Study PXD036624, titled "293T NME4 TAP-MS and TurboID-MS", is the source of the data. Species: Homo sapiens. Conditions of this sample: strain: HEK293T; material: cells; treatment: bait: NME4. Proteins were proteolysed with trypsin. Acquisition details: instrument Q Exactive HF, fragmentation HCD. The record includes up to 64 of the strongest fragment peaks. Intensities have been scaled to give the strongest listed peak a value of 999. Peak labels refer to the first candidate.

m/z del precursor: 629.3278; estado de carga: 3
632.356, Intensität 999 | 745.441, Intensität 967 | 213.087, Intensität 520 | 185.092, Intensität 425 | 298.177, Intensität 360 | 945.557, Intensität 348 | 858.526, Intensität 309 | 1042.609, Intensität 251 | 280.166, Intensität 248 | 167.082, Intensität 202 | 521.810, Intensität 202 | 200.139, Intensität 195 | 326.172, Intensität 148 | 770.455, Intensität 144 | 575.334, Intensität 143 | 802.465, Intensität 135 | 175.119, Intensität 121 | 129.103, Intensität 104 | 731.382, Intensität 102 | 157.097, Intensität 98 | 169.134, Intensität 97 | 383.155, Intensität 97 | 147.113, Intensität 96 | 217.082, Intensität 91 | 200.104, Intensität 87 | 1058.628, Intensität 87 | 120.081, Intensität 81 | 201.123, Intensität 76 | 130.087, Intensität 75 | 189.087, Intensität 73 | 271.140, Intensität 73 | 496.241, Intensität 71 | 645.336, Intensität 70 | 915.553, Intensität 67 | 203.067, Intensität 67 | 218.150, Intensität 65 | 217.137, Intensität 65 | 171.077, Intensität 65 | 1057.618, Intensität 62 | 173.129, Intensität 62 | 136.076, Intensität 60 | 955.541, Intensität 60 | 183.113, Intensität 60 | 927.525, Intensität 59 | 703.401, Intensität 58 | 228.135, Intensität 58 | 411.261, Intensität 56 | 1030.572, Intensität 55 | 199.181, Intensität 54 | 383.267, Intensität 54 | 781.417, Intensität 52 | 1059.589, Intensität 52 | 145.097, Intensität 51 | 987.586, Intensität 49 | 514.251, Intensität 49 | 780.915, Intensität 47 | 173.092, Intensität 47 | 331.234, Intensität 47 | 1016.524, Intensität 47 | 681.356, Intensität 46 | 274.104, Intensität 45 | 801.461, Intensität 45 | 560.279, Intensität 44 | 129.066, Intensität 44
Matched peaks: 147.113 -> y1 +K, 218.150 -> y2 +A, 331.234 -> y3 +I, 703.401 -> y6 +KED, 802.465 -> y7 +V, 645.336 -> y11 2+, 731.382 -> y13 2+ +TA, 780.915 -> y14 2+ +V, 213.087 -> b2 +(+26)-EG, 326.172 -> b3 +I, 129.103 -> y1-H2O, 130.087 -> y1-NH3, 200.139 -> y2-H2O, 201.123 -> y2-NH3, 185.092 -> a2, 298.177 -> a3, 781.417 -> y14 2+ isotope
Top hit: (+26)-EGIVTATEQEVKEDIAK (prob. 0.90)
PTMs: an acetaldehyde adduct on the N-terminus | Theoretical neutral mass: 1884.9680 Da | Error: -3.4 ppm | Intensity explained: 29% | Bond coverage: 9 of 16 | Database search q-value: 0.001 | From protein: Heat shock protein 75 kDa, mitochondrial (TRAP1, Q12931) | Residues whose order the peaks leave open: E1-G2, T5-A6, T7-E10, K12-D14